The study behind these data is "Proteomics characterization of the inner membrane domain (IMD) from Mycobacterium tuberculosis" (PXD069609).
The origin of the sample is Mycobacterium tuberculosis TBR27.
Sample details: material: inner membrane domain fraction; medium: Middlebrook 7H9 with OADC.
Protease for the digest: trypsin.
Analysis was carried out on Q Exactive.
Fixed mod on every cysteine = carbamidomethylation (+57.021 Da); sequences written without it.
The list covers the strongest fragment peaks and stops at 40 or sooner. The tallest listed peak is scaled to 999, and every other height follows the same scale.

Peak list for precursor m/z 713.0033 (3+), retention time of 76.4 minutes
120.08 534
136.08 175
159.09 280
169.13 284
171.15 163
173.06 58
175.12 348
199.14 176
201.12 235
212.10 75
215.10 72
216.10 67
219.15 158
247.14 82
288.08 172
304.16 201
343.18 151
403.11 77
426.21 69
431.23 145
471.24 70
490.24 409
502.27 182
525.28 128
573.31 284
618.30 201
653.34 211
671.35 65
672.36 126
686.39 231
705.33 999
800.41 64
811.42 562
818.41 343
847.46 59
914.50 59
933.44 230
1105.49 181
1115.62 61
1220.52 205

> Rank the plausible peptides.
1. WGVQTVFVDGDDLSQWER	0.99

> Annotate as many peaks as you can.
- y5, 705.33
- F immonium, 120.08
- y3, 490.24
- y1, 175.12
- b7, 818.41
- W immonium, 159.09
- internal TV, 201.12
- y7, 933.44
- b6-H2O, 653.34
- y10, 1220.52
- y4, 618.30
- y2, 304.16
- y9, 1105.49
- internal DGD, 288.08
- internal VF-CO, 219.15
- b3, 343.18
- internal VF, 247.14
- internal DGDD, 403.11
- internal VD, 215.10
- b4, 471.24
- internal SQ, 216.10
- b6, 671.35
- b7-H2O, 800.41
- internal DG, 173.06

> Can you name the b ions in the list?
b3, b4, b6 and b7.

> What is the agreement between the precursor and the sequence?
The deviation from the calculated m/z of 713.0044 is -1.5 ppm.